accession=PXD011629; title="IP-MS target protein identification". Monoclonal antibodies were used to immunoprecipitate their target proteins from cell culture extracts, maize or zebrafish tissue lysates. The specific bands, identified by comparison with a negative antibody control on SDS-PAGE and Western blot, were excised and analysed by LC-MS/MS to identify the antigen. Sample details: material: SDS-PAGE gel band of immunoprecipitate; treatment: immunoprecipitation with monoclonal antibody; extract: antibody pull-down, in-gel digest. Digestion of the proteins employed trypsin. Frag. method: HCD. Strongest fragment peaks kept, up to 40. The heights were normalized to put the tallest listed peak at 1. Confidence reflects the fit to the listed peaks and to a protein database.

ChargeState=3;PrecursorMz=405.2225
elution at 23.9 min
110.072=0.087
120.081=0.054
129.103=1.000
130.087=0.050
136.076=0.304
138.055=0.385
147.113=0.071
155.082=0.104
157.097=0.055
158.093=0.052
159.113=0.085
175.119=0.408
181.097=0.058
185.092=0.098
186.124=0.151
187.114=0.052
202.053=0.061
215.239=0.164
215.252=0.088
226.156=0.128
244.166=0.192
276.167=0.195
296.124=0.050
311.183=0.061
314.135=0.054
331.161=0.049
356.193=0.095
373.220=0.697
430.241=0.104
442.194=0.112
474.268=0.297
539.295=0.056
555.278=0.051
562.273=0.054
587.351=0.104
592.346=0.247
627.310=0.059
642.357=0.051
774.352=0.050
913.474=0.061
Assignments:
  158.093 y1-NH3
  175.119 y1
  186.124 b2
  187.114 y3^2+
  276.167 y2
  296.124 internal PSE-H2O
  314.135 internal PSE
  356.193 y3-NH3
  373.220 y3
  442.194 internal PSEQ
  474.268 y4
  555.278 internal PSEQL
  587.351 y5
  627.310 b6
  913.474 y8-H2O
Candidates, best first: {"GKPSEQLTPTR": 0.98}
Modified residues: none | Formula: C51H88N16O18 | Calculated mass: 1212.6463 Da | Precursor mass error: -0.5 ppm | Bonds covered: 6 of 10 | Source protein: Genetic suppressor element 1 (GSE1, Q14687) | Protein positions: 426-436 | Taxon: Homo sapiens | Precursor neutral mass: 1212.646 Da